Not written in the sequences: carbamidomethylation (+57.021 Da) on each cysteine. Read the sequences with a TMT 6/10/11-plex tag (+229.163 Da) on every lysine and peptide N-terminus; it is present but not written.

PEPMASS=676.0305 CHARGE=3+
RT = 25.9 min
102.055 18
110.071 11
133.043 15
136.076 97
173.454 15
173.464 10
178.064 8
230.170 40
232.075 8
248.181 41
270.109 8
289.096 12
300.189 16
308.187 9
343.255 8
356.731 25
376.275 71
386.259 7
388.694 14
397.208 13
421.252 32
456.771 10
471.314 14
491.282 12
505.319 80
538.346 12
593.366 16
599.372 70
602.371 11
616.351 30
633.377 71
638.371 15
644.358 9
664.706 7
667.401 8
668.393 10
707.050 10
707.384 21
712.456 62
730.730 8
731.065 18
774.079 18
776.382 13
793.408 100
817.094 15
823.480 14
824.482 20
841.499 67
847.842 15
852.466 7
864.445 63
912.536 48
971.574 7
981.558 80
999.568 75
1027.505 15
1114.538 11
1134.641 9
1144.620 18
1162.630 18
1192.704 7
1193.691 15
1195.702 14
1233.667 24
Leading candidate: LQQLEASYACQEK (high)
Elemental formula: C82[13C]8H146N20[15N]2O28S; Monoisotopic mass: 2025.0607 Da; Precursor error: +4.4 ppm; Backbone bonds with an ion: 12 of 12; Source protein: Transmembrane and coiled-coil domain-containing protein 5A (TMCO5A, Q8N6Q1); Location: 132-144; Species: Homo sapiens; Order not shown by the fragments: none
Matched peaks: 102.055 immonium E, 133.043 immonium C(cam), 136.076 immonium Y, 230.170 cleaved tag, 232.075 internal AC, 289.096 internal CQ, 308.187 y3-18^2, 343.255 b1, 376.275 y1, 388.694 y4-17^2, 397.208 y4^2, 471.314 b2, 505.319 y2, 599.372 b3, 616.351 y3-17, 633.377 y3, 712.456 b4, 776.382 y4-17, 793.408 y4, 823.480 b5-18, 841.499 b5, 864.445 y5, 912.536 b6, 971.574 a7, 981.558 b7-18, 999.568 b7, 1027.505 y6, 1114.538 y7, 1134.641 a8, 1144.620 b8-18, 1162.630 b8, 1233.667 b9

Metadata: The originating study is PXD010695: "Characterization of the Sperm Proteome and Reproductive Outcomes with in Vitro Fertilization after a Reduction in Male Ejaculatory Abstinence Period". The sample comes from Homo sapiens. Sample conditions: material: sperm from semen; clinical group: normal. The protein sample was treated with trypsin for digestion. The measurements used Orbitrap Fusion as the mass spectrometer and HCD for fragmentation.